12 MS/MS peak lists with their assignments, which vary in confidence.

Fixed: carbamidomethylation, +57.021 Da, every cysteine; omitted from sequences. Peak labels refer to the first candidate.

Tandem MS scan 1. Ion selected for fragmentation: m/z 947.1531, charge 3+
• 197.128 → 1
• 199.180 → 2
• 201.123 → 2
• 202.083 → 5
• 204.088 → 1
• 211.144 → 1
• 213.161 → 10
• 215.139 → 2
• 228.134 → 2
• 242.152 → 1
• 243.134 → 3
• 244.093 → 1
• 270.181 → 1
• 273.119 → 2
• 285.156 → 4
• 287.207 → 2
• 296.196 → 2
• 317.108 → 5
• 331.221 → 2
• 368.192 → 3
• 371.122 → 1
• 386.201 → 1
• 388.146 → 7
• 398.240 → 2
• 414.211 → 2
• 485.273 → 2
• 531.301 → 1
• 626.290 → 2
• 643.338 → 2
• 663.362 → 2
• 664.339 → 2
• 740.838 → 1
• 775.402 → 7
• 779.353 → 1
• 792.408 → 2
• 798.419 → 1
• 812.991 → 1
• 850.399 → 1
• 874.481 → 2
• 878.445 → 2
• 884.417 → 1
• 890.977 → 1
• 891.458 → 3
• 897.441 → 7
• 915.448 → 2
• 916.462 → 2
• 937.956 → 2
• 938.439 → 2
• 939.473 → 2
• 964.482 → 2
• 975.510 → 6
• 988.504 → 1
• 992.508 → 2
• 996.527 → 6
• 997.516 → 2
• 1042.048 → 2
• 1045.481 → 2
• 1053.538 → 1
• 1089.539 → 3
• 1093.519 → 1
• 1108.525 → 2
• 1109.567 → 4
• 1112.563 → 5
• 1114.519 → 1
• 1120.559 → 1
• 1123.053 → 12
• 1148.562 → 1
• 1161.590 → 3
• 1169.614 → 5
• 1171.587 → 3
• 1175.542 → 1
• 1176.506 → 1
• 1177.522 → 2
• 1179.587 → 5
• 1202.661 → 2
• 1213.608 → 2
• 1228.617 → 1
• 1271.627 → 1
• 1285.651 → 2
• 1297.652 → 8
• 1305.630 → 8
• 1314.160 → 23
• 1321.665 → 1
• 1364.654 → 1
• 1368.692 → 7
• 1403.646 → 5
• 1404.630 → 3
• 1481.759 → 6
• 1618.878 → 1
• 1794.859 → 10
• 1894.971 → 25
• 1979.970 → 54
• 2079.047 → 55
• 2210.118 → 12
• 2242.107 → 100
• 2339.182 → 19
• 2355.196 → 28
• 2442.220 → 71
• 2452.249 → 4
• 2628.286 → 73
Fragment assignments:
197.128 internal-LT-H2O
201.123 internal-SI
213.161 b2
215.139 internal-LT
270.181 b3
273.119 internal-GQS
285.156 internal-VGQ
331.221 y2
386.201 internal-GQSI
398.240 b4
485.273 b5
531.301 y4
740.838 y13++
897.441 y16++
1112.563 y20-H2O++
1285.651 y23++
1305.630 y24-NH3++
1314.160 y24++
1979.970 y18
2079.047 y19
2242.107 y20
2355.196 y21
2442.220 y22
Best candidate: LVGQSIYVSVSLLTESGSEMVEAERR - 90%
Taxon: Danio rerio
Order taken from the database: L1-V2, S9-V10, S11-L13, T14-E22, A23-E24

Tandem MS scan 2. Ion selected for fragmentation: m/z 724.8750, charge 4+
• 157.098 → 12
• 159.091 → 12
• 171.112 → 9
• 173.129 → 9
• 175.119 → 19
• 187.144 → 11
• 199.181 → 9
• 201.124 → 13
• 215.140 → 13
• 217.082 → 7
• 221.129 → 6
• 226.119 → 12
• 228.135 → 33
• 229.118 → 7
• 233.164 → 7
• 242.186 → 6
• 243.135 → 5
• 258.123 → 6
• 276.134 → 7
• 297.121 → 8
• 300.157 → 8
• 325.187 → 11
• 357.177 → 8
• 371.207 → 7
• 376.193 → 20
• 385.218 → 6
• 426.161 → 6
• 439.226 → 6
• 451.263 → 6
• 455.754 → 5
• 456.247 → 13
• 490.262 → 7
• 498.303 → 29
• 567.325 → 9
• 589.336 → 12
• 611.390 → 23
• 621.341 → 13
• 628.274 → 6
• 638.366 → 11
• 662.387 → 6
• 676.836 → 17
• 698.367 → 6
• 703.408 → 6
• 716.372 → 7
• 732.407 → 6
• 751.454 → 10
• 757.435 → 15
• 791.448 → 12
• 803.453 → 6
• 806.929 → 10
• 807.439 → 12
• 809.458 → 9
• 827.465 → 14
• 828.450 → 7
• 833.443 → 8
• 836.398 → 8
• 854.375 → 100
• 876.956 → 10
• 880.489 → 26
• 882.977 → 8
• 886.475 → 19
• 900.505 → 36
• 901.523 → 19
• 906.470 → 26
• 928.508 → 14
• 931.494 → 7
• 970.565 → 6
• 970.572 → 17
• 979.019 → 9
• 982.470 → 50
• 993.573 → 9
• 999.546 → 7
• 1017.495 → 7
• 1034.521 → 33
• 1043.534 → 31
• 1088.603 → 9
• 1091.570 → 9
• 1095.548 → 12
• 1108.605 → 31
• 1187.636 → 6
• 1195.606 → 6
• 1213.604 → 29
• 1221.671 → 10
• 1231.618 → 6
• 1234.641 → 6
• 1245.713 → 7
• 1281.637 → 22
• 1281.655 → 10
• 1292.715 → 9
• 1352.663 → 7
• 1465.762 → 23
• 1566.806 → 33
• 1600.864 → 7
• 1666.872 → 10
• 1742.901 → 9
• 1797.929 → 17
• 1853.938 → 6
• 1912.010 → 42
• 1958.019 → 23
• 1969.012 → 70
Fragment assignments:
159.091 immonium W
173.129 internal-VT-CO
175.119 y1
187.144 internal-TL-CO
201.124 internal-VT
215.140 internal-TL
217.082 internal-DT
229.118 internal-LD
242.186 internal-LK
258.123 internal-AW
371.207 internal-LAW
376.193 y4
385.218 b3
455.754 b8-H2O++
456.247 b8-NH3++
498.303 b4
611.390 b5
628.274 y6
676.836 y12++
716.372 b13++
809.458 b7-H2O
827.465 b7
833.443 y15++
854.375 y8
876.956 y16++
928.508 b8
982.470 y9
1043.534 b9
1095.548 y10
1213.604 b11-H2O
1231.618 b11
1281.637 y11
1352.663 y12
1465.762 y13
1566.806 y14
1853.938 y17
1969.012 y18
Best candidate: RLDIIDTTDTSVTLAWLKPEHDGGSR - 99%
Taxon: Danio rerio
Order taken from the database: R1-D3, D6-T7, P19-E20, H21-D22, G23-S25

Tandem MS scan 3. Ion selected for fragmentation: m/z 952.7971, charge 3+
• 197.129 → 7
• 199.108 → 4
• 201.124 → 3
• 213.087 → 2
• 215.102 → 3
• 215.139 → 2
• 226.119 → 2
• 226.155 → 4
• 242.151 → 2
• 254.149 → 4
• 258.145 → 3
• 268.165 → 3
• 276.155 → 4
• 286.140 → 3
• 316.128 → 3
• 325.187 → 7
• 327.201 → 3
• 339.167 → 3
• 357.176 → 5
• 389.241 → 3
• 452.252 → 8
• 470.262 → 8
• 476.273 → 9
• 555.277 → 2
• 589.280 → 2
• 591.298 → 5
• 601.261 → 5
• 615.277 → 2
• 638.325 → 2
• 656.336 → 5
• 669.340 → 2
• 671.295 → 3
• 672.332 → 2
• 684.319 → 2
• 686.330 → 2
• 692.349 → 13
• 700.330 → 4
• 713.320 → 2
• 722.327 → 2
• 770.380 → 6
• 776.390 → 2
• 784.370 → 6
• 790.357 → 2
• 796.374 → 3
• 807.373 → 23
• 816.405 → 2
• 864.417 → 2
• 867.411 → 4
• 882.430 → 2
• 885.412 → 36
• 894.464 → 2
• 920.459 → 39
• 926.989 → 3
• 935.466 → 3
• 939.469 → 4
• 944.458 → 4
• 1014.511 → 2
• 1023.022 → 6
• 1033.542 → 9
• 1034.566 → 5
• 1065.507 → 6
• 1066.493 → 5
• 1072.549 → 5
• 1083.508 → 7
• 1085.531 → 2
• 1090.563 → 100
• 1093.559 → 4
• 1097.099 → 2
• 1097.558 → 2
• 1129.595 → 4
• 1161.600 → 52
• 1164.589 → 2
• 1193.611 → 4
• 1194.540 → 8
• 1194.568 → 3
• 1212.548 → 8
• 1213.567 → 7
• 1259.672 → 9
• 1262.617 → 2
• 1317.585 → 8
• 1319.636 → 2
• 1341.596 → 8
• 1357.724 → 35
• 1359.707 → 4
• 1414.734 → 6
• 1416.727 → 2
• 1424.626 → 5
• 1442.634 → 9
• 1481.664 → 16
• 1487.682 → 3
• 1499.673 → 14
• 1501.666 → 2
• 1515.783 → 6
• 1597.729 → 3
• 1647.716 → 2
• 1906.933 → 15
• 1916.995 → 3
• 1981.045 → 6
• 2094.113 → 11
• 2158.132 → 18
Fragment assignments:
197.129 internal-PV
199.108 b2
201.124 internal-SI
213.087 internal-DP
242.151 a3
254.149 internal-GPV
258.145 y2-H2O
268.165 internal-PVA
276.155 y2
325.187 internal-GPVA
339.167 b4-H2O
357.176 b4
389.241 y3
452.252 b5-H2O
470.262 b5
476.273 y4
591.298 y5
638.325 b6-H2O
656.336 b6
669.340 internal-PASIWN
692.349 y6
770.380 b7
790.357 y7-NH3
807.373 y7
867.411 b8-H2O
885.412 b8
920.459 y8
1033.542 y9
1065.507 b10-H2O
1066.493 b10-NH3
1072.549 y10-H2O
1083.508 b10
1090.563 y10
1161.600 y11
1194.540 b11-H2O
1212.548 b11
1341.596 b12
1357.724 y13
1414.734 y14
1424.626 b13-H2O
1442.634 b13
1481.664 b14-H2O
1499.673 b14
1515.783 y15
Best candidate: TPASIWNDPTEETGPVAGILDTDSLEK - 98%
Taxon: Danio rerio
Order taken from the database: T1-P2, A3-S4, P9-T10, P15-V16, E26-K27

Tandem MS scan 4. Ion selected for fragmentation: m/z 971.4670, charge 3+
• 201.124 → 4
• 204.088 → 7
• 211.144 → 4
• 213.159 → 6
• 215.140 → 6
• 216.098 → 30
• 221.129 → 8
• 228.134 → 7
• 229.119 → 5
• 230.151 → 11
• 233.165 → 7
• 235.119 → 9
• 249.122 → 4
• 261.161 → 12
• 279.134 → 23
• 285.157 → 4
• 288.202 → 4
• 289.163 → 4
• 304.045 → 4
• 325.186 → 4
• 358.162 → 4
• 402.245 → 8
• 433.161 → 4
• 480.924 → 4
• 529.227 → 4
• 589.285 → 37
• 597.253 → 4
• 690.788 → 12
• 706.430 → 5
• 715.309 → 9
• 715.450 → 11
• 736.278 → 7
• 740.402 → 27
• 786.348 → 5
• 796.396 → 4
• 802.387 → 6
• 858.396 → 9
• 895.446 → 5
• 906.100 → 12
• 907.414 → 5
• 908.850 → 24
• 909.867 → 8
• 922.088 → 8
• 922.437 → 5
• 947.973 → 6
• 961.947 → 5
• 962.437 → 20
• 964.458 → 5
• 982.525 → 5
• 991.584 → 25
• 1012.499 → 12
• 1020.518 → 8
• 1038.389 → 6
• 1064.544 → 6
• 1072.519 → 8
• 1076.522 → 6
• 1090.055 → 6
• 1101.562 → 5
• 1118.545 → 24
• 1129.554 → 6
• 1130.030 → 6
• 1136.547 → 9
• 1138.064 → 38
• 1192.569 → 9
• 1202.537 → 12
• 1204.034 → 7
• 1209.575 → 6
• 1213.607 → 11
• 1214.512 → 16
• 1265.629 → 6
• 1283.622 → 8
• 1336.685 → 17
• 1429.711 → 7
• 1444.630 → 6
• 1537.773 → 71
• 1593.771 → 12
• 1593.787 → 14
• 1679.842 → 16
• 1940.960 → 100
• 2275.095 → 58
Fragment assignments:
216.098 b2
288.202 y2
796.396 y14-NH3++
1118.545 y20++
1204.034 b23-H2O++
1213.607 y10
1283.622 y24++
1537.773 y13
1679.842 y15
Best candidate: SQMSGSVNVEVDAAPQVDLNHVM[Oxidation]AEIR - 90%
Taxon: Danio rerio
Order taken from the database: S1-Q2, S4-V7, N8-D12, P15-V17, D18-E25, I26-R27

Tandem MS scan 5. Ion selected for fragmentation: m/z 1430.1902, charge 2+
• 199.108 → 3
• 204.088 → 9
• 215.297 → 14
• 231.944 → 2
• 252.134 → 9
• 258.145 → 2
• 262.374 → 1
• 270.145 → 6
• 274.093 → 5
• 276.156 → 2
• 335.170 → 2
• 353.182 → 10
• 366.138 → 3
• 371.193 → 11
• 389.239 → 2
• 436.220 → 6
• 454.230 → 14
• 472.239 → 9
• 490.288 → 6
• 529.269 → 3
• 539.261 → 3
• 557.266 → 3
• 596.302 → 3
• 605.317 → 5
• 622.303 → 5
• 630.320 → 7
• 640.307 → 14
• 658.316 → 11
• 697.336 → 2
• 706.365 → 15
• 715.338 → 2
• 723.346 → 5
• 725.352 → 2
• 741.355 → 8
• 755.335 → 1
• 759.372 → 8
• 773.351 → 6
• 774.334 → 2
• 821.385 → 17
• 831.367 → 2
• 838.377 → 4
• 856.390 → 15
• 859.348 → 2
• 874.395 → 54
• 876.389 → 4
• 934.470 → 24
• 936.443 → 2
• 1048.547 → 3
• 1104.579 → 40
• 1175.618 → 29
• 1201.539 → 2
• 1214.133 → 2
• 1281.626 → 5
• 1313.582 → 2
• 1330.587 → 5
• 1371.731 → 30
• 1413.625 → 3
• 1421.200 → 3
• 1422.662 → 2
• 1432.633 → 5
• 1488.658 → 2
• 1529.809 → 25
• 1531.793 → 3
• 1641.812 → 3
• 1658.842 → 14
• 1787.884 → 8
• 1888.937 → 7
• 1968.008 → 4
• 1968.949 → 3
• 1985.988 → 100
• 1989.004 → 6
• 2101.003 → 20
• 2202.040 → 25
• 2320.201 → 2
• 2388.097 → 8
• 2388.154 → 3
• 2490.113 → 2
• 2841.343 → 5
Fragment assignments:
199.108 b2
252.134 b3-H2O
258.145 y2-H2O
270.145 b3
276.156 y2
353.182 b4-H2O
371.193 b4
389.239 y3
454.230 b5-H2O
472.239 b5
490.288 y4
605.317 y5
640.307 b6-H2O
658.316 b6
706.365 y6
741.355 b7-H2O
759.372 b7
821.385 y7
856.390 b8-H2O
874.395 b8
934.470 y8
1104.579 y10
1175.618 y11
1201.539 b11
1330.587 b12
1371.731 y13
1413.625 b13-H2O
1421.200 p-H2O++
1488.658 b14
1529.809 y15
1641.812 y16-NH3
1658.842 y16
1787.884 y17
1888.937 y18
1968.008 y19-H2O
1968.949 y19-NH3
1985.988 y19
2101.003 y20
2202.040 y21
2388.154 y22
Best candidate: TPATTWTDPTEETGPVAGILDTDTLEK - 99%
Taxon: Danio rerio
Order taken from the database: T1-P2, T13-G14, P15-V16, G18-I19, E26-K27

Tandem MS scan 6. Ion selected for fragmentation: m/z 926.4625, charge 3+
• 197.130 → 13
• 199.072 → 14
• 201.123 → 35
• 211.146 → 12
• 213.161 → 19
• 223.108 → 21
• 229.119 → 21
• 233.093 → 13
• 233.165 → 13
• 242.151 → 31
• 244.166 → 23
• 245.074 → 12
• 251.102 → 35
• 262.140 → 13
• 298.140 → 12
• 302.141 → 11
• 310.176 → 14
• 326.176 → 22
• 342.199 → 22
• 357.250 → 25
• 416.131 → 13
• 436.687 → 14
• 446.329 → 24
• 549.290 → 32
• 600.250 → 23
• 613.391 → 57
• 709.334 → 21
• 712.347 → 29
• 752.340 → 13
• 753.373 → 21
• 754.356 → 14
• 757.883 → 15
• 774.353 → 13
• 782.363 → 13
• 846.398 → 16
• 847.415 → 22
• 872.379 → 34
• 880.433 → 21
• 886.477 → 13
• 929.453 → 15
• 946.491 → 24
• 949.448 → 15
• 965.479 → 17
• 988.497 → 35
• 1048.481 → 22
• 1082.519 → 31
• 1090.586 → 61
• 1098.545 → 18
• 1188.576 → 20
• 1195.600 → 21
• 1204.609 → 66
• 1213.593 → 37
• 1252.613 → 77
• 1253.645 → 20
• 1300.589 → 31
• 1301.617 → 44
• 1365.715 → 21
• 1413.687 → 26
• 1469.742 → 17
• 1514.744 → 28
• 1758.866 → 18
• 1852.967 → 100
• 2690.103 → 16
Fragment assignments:
223.108 a2
233.093 b2-H2O
251.102 b2
262.140 y2
549.290 y5
712.347 y6
929.453 y16++
988.497 y8
Best candidate: YSVDGTLLAVGSHDNFIYLYTVSDK - 90%
Taxon: Danio rerio
Order taken from the database: Y1-S2, V3-A9, V10-I17, Y18-L19, T21-S23, D24-K25

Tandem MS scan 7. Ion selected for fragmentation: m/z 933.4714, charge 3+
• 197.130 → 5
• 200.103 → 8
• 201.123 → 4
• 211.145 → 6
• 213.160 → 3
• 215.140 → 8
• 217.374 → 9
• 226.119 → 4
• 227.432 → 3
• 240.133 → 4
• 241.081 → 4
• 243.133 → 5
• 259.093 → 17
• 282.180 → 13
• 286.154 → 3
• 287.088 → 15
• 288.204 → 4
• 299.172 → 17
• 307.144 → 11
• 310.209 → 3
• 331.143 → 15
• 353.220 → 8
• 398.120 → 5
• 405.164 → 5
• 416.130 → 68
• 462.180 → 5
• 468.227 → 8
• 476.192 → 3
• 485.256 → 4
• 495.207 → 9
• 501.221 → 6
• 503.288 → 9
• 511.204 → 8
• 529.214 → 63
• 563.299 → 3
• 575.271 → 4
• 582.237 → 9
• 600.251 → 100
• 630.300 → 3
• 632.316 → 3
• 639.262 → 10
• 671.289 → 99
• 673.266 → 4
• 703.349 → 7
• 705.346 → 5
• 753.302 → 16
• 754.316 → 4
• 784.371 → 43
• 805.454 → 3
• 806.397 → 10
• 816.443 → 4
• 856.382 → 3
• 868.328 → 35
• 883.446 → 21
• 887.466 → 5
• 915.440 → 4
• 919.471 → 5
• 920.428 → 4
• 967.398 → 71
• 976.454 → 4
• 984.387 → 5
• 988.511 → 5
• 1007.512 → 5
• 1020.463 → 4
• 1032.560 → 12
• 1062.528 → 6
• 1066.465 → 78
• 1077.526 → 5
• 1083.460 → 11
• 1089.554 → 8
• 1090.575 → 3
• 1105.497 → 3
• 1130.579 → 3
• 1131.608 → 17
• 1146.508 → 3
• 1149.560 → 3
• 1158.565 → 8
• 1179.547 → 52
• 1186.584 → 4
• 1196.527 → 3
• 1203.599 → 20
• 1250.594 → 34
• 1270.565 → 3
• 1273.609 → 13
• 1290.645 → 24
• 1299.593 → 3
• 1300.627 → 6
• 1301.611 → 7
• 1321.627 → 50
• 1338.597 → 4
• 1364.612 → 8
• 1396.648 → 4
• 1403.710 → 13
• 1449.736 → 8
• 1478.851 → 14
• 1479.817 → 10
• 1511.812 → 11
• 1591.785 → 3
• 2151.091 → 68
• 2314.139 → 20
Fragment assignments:
200.103 b2
288.204 y2
299.172 b3
468.227 b4-NH3
485.256 b4
503.288 y4
630.300 b5-H2O
705.346 y6
806.397 y7
919.471 y8
988.511 b17-NH3++
1032.560 y9
1478.851 y13
2151.091 y19
2314.139 y20
Best candidate: QAVWYPSETEEPHLVLLTSDNTIR - 90%
Taxon: Danio rerio
Order taken from the database: Q1-A2, P6-E11, P12-V15, S19-D20, N21-T22, I23-R24

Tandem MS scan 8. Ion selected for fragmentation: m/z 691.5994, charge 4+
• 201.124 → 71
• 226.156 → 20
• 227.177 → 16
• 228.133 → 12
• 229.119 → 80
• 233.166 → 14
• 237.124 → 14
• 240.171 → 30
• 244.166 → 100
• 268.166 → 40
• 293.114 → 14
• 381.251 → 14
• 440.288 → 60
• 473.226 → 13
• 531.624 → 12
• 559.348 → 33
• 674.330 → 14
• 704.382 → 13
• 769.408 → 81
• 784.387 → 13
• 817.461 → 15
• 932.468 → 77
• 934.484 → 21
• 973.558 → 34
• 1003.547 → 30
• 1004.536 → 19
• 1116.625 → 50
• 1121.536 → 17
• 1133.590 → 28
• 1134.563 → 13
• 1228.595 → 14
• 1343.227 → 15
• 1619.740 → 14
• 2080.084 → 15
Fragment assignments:
201.124 a2
226.156 y2-H2O
227.177 internal-LI
229.119 b2
244.166 y2
293.114 internal-EY
440.288 y4
769.408 y7
932.468 y8
1619.740 b14
Best candidate: VEYTAYEDGVHLIEVLYDDVPVPK - 90%
Taxon: Danio rerio
Order taken from the database: V1-E2, Y3-E14, V15-L16, D18-V20, P21-V22, P23-K24

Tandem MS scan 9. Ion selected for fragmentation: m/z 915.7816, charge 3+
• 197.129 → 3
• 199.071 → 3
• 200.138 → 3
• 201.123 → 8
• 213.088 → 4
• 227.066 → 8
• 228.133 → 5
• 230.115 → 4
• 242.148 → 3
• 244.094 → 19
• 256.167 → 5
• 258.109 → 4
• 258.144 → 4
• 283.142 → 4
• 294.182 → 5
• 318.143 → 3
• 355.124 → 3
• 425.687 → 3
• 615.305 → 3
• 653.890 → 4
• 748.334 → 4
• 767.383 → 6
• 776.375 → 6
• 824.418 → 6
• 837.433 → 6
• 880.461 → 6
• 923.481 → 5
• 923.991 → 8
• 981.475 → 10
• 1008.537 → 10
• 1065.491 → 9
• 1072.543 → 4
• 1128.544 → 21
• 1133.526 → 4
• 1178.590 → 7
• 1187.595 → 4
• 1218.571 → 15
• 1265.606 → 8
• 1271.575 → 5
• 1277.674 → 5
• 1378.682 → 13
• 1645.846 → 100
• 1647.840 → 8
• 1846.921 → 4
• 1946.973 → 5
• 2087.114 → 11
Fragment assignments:
201.123 internal-LS
227.066 b2-NH3
242.148 internal-IQ
244.094 b2
258.144 internal-GLS
355.124 b3-NH3
923.481 y15++
981.475 y7
1008.537 y17++
1128.544 y8
1178.590 y21-H2O++
1187.595 y21++
1265.606 y9
1378.682 y10
1645.846 y13
2087.114 y18
Best candidate: DQQDGDAGLSLPGILHFIQYEWSR - 90%
Taxon: Danio rerio
Order taken from the database: D1-Q2, D4-D6, G8-L9, S10-L11, P12-I14, I18-R24

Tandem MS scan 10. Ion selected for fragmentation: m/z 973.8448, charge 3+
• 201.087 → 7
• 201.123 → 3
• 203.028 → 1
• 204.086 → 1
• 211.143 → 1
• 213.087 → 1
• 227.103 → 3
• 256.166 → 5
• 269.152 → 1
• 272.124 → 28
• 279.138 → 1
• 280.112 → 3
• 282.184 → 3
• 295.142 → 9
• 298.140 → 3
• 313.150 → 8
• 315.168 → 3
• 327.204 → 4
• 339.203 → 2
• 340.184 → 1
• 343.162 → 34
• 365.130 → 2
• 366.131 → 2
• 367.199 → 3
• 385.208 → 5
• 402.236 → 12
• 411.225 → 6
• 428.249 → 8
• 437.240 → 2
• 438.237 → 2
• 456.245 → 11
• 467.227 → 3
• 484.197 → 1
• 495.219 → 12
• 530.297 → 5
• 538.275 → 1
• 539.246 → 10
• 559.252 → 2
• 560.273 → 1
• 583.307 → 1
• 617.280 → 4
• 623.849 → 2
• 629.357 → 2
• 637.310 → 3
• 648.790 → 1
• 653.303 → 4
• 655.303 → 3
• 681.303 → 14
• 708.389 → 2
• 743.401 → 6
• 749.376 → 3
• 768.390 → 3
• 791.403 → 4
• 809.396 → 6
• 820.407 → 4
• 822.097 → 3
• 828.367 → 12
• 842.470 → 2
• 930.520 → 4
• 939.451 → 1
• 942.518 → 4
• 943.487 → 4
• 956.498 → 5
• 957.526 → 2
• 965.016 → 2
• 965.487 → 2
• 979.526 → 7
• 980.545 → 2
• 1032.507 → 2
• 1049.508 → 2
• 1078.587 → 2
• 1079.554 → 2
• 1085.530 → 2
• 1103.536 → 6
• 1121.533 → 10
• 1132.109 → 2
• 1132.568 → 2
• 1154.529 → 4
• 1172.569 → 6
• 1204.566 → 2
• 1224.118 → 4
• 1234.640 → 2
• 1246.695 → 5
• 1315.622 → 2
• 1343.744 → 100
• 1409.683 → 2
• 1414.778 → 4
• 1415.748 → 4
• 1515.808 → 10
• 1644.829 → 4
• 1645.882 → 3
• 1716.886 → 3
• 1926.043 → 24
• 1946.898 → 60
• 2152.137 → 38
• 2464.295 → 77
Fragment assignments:
201.087 b2
201.123 y2-NH3
211.143 internal-LP
227.103 internal-PE
256.166 internal-AAL
272.124 b3
282.184 internal-ALP
295.142 internal-PSQ-H2O
313.150 internal-PSQ
315.168 a4
340.184 internal-EPL
343.162 b4
367.199 internal-TAPP
385.208 y4-NH3
402.236 y4
411.225 internal-EPLA
428.249 a5
437.240 internal-PEPL
438.237 b5-H2O
456.245 b5
530.297 y6
539.246 internal-PSQPE
583.307 internal-PLAETA
623.849 y13++
629.357 y7
743.401 y8
768.390 b8
842.470 y9
979.526 y10
1078.587 y11
1132.109 y23-NH3++
1224.118 b25++
1246.695 y13
1343.744 y14
1414.778 y15
1415.748 y29-H2O++
1515.808 y16
1926.043 y20
2152.137 y22
2464.295 y25
Best candidate: AEAALPSQPEPLAETAPPAVHVNVGAPSAK - 99%
Taxon: Danio rerio
Order taken from the database: A1-E2, P6-Q8, P9-E10, P11-E14, P18-A19, P27-K30

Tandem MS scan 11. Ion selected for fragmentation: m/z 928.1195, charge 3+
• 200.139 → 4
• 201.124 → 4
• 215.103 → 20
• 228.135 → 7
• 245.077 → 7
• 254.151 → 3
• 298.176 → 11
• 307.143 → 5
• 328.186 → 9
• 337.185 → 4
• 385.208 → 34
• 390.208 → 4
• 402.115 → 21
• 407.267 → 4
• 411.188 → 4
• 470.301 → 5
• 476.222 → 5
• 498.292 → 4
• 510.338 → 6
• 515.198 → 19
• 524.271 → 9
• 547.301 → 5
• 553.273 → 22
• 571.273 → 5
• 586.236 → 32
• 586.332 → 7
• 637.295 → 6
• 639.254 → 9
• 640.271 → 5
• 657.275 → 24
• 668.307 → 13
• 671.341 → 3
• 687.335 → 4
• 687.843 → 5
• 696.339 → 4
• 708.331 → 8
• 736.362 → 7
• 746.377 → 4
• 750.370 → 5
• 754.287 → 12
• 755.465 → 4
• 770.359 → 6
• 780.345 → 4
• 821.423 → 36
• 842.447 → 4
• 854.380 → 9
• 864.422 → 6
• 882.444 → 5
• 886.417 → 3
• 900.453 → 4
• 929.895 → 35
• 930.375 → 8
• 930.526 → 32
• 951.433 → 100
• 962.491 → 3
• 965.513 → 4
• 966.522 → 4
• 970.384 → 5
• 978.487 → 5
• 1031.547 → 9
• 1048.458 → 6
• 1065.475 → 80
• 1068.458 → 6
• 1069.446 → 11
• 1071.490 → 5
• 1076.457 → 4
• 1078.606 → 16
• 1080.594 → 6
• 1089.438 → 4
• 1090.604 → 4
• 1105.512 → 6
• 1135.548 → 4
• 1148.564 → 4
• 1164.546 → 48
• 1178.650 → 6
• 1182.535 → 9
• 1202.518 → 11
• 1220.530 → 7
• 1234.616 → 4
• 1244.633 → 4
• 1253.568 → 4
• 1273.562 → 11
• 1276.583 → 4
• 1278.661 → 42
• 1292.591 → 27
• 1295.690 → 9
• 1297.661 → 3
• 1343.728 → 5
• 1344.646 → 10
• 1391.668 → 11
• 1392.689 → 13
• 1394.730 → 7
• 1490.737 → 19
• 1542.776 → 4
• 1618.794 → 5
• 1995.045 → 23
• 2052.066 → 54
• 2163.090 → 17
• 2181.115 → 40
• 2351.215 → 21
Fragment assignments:
228.135 a3
298.176 internal-PIS
390.208 y3
476.222 y7++
553.273 y4
571.273 b6
637.295 internal-PSDLSH
668.307 y5
687.335 b14-H2O++
687.843 b14-H2O++ 13C
696.339 b14++
708.331 b7
821.423 b8
854.380 y6
900.453 b9-H2O
951.433 y7
1031.547 b10
1048.458 y8-NH3
1065.475 y8
1164.546 y9
1292.591 y10
1391.668 b14
1490.737 b15
1618.794 b16
Best candidate: APSDLSHLPISDTGVQVNPWDYSQR - 99%
Taxon: Danio rerio
Order taken from the database: A1-S6, P9-I10, S11-G14, S23-R25

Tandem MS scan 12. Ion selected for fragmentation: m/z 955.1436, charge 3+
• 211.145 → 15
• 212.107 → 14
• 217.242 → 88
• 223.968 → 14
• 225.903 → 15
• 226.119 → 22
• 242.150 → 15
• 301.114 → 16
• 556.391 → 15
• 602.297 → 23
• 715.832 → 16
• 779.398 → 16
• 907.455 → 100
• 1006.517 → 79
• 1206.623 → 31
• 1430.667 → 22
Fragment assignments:
602.297 b5
715.832 b13++
907.455 y8
1006.517 y9
1206.623 y11
1430.667 b13
Best candidate: HSTIYPSSEDLEAVQSLVSTVECALK - 60%; else other - 40%

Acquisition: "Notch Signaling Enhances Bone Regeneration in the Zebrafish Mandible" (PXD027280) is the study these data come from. The material is from Danio rerio. The peptides come from proteins digested with trypsin. Data acquired on Q Exactive HF. Fragments with a clear isotope pattern were recalculated as singly charged ions.